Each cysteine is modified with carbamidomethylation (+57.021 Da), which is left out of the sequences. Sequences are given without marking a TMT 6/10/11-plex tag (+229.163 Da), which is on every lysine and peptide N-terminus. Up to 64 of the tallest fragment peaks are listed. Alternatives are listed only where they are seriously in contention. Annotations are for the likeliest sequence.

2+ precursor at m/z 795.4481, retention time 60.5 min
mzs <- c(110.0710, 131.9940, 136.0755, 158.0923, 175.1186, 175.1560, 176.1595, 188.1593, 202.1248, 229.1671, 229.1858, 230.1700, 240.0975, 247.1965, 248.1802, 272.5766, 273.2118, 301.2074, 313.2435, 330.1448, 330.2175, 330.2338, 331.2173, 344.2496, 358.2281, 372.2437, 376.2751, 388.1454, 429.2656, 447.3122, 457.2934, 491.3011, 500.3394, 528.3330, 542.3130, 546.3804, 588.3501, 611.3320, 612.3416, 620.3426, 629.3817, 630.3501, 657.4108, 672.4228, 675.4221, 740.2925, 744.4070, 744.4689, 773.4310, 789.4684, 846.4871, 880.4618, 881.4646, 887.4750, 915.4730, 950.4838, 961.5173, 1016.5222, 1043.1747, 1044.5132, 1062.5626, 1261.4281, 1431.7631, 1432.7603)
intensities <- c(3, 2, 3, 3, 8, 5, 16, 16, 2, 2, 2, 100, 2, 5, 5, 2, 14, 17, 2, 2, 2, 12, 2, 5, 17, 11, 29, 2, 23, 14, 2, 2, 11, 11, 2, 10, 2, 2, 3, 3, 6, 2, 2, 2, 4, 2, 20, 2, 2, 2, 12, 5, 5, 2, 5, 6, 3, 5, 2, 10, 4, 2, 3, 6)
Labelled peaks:
m/z 376.2751: y1 +K
m/z 447.3122: y2 +A
m/z 546.3804: y3 +V
m/z 675.4221: y4 +E
m/z 789.4684: y5 +N
m/z 846.4871: y6 +G
m/z 961.5173: y7 +D
m/z 1062.5626: y8 +T
m/z 301.2074: b1 +A
m/z 372.2437: b2 +A
m/z 429.2656: b3 +G
m/z 528.3330: b4 +V
m/z 629.3817: b5 +T
m/z 744.4070: b6 +D
m/z 915.4730: b8 +GN
m/z 1044.5132: b9 +E
m/z 657.4108: y4-H2O
m/z 273.2118: a1
m/z 344.2496: a2
m/z 500.3394: a4
m/z 887.4750: a8
m/z 1016.5222: a9
m/z 388.1454: int(TDGN)
m/z 230.1700: tag ion
Ranked matches:
1) AAGVTDGNEVAK (0.99)
PTMs: only the fixed ones; Elemental formula: C62[13C]8H118N16[15N]2O23; Cleavages seen: 11 of 11; Order not fixed by the main ion series: none

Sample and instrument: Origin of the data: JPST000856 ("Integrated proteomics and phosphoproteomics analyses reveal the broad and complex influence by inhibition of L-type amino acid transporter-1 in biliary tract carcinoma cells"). Taxonomy: Homo sapiens. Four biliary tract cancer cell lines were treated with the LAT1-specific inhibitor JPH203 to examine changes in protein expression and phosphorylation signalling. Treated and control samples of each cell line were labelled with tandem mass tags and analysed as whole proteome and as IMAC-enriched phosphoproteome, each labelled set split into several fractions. Experimental condition: strain: KKU-213; material: biliary tract cancer cells; extract: whole proteome. Cleavage enzyme: trypsin. Instrument used: Q Exactive.